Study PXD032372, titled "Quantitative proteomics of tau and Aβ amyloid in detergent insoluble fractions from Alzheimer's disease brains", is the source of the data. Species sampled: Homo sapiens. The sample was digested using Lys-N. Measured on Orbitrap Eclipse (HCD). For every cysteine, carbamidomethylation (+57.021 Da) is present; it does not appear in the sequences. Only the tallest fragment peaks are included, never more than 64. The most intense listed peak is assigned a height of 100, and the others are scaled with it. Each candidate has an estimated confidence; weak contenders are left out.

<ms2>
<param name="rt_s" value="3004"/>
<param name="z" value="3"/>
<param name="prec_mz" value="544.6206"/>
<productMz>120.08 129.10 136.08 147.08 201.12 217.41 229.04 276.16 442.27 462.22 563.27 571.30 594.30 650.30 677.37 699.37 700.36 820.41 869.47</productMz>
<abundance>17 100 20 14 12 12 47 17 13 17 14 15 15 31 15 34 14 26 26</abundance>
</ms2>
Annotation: y2 (276.16) | y4 (462.22) | y5 (563.27) | y6 (650.30) | y8 (820.41) | b4 (442.27) | b5 (571.30) | b6 (699.37) | b8 (869.47) | internal LS (201.12)
Interpretation: KELAEQLGLSTGEKE, very strong, 99%
PTMs: none
Molecular formula: C69H118N18O27
Calculated monoisotopic mass: 1630.8414 Da
Precursor mass error: -0.9 ppm
Bonds covered: 9 of 14
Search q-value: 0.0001
Source protein: Eukaryotic translation initiation factor 3 subunit G (EIF3G, O75821)
Precursor neutral mass: 1630.840 Da
Order taken from the database: K1-A4, G12-E13, K14-E15